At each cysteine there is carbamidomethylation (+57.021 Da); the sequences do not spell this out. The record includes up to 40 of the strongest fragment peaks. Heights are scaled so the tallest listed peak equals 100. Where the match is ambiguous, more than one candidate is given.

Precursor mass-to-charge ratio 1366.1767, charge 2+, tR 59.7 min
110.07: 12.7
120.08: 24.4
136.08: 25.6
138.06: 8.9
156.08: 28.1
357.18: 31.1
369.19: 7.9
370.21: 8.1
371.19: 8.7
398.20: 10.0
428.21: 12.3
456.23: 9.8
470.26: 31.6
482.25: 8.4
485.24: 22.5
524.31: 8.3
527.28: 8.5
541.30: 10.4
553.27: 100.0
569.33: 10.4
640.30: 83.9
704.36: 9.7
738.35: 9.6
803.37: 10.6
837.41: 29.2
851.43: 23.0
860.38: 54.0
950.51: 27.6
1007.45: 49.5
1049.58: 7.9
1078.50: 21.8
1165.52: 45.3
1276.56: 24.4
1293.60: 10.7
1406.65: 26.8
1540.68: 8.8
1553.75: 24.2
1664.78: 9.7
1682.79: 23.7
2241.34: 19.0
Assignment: IVGAEVAYFVEFLQSAFGYSPSNVH
P(correct): 99%
Alternatives: none found
Mods: none; Theoretical neutral mass: 2730.3330 Da; Intensity explained: 78%; Residues whose order the peaks leave open: I1-E5, A7-F9, P21-S22, N23-V24
Peak annotations:
m/z 553.27: y5+
m/z 640.30: y6+
m/z 860.38: y8+
m/z 1007.45: y9+
m/z 1165.52: y11+
m/z 470.26: b5+
m/z 357.18: int. VGAE
m/z 156.08: y1+
m/z 950.51: b9+
m/z 1406.65: y13+
m/z 136.08: imm Y
m/z 1276.56: y12-NH3+
m/z 120.08: imm F
m/z 1553.75: y14+
m/z 1682.79: y15+
m/z 1078.50: y10+
m/z 110.07: imm H
m/z 1293.60: y12+
m/z 803.37: y7+
m/z 569.33: b6+
m/z 398.20: int. PSNV
m/z 1664.78: y15-H2O+
m/z 371.19: int. AEVA
m/z 1049.58: b10+
m/z 369.19: y3+

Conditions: Organism(s): Homo sapiens. Fragmentation method: HCD.